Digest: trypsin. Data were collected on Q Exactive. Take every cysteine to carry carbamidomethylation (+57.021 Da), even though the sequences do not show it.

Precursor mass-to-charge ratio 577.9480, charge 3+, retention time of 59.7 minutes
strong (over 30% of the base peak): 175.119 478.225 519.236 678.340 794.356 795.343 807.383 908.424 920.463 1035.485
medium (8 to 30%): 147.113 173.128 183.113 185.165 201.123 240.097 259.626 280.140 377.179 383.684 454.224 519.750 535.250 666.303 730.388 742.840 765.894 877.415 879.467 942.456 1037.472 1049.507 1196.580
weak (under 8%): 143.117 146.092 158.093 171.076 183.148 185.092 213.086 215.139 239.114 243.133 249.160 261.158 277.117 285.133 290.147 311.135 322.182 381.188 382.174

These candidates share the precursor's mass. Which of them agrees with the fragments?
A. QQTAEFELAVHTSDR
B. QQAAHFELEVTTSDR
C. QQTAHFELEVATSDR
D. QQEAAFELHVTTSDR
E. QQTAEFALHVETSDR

The peptide is QQAAHFELEVTTSDR (B).

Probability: 99%
Interpreted peaks:
158.093 → y1-NH3+
173.128 → int(VT-CO)
175.119 → y1+
183.113 → int(VT-H2O)
201.123 → int(VT)
215.139 → int(EL-CO)
239.114 → b2-H2O+
240.097 → b2-NH3+
243.133 → int(EL)
259.626 → b5-H2O++
277.117 → int(FE)
280.140 → int(AAH)
285.133 → int(HF)
290.147 → y2+
311.135 → b3-NH3+
377.179 → y3+
381.188 → b4-H2O+
382.174 → b4-NH3+
454.224 → b8-H2O++
478.225 → y4+
519.236 → b5-NH3+
666.303 → b6-NH3+
678.340 → y6+
794.356 → b7-H2O+
795.343 → b7-NH3+
807.383 → y7+
908.424 → b8-NH3+
920.463 → y8+
1037.472 → b9-NH3+
1049.507 → y9+
1196.580 → y10+